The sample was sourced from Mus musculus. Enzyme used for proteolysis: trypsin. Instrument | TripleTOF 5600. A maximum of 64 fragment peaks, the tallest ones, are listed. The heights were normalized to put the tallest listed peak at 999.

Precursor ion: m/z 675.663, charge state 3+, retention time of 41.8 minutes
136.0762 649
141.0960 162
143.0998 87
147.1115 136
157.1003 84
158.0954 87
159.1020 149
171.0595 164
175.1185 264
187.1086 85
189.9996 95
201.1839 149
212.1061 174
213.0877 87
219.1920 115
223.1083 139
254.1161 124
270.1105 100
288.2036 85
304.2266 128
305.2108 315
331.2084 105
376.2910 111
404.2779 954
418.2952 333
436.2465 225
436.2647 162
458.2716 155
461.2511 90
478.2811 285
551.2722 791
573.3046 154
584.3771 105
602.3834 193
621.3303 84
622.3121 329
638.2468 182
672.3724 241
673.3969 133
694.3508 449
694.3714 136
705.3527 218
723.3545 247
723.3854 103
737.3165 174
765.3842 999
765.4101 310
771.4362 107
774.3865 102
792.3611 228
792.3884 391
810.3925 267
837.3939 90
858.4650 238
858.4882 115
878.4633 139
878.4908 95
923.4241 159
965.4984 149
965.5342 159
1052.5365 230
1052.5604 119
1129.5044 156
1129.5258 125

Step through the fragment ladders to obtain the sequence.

The precursor m/z of 675.663 at charge 3+ translates to a neutral mass of 2023.967 Da.

y ladder as read from the C-terminus, with water plus a proton (19.018) as the base:
y1 175.1185: +156.1007 = R
y ion 331.2084: +156.0899 = a gap that fits R, or G + V (order open)
y ion 478.2811: +147.0727 = F
y ion 694.3508: +216.0697 = a gap that fits D + T, or E + S (order open)
y ion 765.3842: +71.0334 = A
y ion 878.4633: +113.0791 = L/I
y ion 965.4984: +87.0351 = S
y ion 1052.5365: +87.0381 = S
Intact peptide (MH+) less the final y ion: 972.44 = a gap of unknown composition

b ladder, read from the N-terminal end, beginning with a proton (1.007):
b1 436.2465: +435.2392 = M with the terminal +304.21
b2 551.2722: +115.0257 = D
b3 622.3121: +71.0399 = A
b4 723.3545: +101.0424 = T
b5 810.3925: +87.0380 = S

From b 810.3925, y 1052.5365 and the neutral mass: 163.05 = Y

What the steps support is (+304.21)-MDATSYSSLA<216.0697>F<156.0899>R; they leave the rest open. L is written for L/I.

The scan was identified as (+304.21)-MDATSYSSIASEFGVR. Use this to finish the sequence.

216.0697: SE, 216.075 by calculation
156.0899: GV, 156.090 by calculation
Total: 2023.983 Da calculated, 2023.967 Da from the precursor.

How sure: 0.99
Matched peaks: 175.1185 = y1 | 331.2084 = y3 | 478.2811 = y4 | 694.3508 = y6 | 765.3842 = y7 | 878.4633 = y8 | 965.4984 = y9 | 1052.5365 = y10 | 436.2465 = b1 | 551.2722 = b2 | 622.3121 = b3 | 723.3545 = b4 | 810.3925 = b5 | 158.0954 = y1-NH3 | 461.2511 = y4-NH3 | 705.3527 = b4-H2O | 792.3884 = b5-H2O | 1129.5044 = b8-H2O | 136.0762 = Imm-Y | 305.2108 = whole tag